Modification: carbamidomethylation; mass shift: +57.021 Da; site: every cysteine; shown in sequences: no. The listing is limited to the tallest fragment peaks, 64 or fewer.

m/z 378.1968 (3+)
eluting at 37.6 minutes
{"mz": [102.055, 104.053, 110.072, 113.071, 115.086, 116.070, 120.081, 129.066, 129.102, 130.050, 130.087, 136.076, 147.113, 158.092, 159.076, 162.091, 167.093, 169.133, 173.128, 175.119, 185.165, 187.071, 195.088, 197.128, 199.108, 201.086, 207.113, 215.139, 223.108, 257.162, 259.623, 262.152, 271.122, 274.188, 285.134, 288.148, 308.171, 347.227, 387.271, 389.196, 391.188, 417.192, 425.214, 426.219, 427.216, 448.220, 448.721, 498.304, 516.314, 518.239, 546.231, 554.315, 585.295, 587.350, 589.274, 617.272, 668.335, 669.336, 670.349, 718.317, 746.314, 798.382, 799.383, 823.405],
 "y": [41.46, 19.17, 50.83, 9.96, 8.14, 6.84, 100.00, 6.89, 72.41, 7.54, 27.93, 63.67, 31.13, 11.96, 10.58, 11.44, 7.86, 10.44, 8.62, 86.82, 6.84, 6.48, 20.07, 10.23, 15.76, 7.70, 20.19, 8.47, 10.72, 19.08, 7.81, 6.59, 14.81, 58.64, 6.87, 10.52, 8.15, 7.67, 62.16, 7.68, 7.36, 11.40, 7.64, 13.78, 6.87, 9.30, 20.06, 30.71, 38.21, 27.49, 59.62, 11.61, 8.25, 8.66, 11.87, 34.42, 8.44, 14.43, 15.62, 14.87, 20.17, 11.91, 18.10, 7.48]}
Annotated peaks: y1 (175.119), y2 (274.188), y3 (387.271), y4 (516.314), y5 (587.350), b2 (288.148), b3 (417.192), b4 (546.231), b5 (617.272), b6 (746.314), y1-NH3 (158.092), y2-NH3 (257.162), y4-H2O (498.304), b2-NH3 (271.122), a3 (389.196), a4 (518.239), a5 (589.274), a6 (718.317), imm E (102.055), imm M (104.053)
ID: MREEAELVR, 99%
Modified residues: none
Calculated monoisotopic mass: 1131.5706 Da
Precursor error: -1.8 ppm
Backbone bonds with an ion: 7 of 8
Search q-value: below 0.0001
Protein: Glucosidase 2 subunit beta (DPMN_056755, A0A9D4CV50)
Location: 96-104
Observed mass: 1131.569 Da
Order not fixed by the main ion series: M1-R2

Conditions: The material is from Dreissena rostriformis bugensis. Enzymatic digestion was performed using trypsin. The peptides were measured on Q Exactive HF-X.